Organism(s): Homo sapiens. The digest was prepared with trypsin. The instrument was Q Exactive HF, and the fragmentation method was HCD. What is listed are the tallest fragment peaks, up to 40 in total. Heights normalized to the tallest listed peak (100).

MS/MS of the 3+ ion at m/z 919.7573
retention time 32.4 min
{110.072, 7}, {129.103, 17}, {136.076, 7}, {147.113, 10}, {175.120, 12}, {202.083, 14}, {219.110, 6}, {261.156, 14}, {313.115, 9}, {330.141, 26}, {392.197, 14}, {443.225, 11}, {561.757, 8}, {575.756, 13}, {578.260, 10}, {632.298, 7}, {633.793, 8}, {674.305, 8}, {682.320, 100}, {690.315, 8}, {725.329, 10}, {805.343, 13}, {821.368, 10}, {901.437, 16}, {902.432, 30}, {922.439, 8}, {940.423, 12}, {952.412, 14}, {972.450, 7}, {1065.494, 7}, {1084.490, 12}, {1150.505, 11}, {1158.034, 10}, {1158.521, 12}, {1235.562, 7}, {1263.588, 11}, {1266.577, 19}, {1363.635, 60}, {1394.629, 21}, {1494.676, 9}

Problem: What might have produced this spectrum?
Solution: SNQLFN[Deamidated]GHGGHIMPPTQSQFGEMGGK
ID confidence: 90%
Other candidates: none in contention

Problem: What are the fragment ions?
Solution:
imm(H): 110.072
y1-H2O: 129.103
y1: 147.113
b2: 202.083
y3: 261.156
b3-NH3: 313.115
b3: 330.141
y4: 392.197
b4: 443.225
b11^2: 575.756
y6: 578.260
b12^2: 632.298
y12^2: 633.793
y13^2: 682.320
y7: 725.329
y9: 940.423
y21^2: 1084.490
b11: 1150.505
b12: 1263.588
y12: 1266.577
y13: 1363.635
b13: 1394.629
y14: 1494.676

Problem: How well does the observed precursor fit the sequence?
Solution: The m/z calculates to 919.7551, so the error is +2.4 ppm.

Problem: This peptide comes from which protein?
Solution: Eukaryotic translation initiation factor 4 gamma 2 (EIF4G2, P78344), residues 403 to 428.

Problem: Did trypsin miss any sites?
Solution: No missed sites.

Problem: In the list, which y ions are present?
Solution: y1, y3, y4, y6, y7, y9, y12, y13, y14 and y21.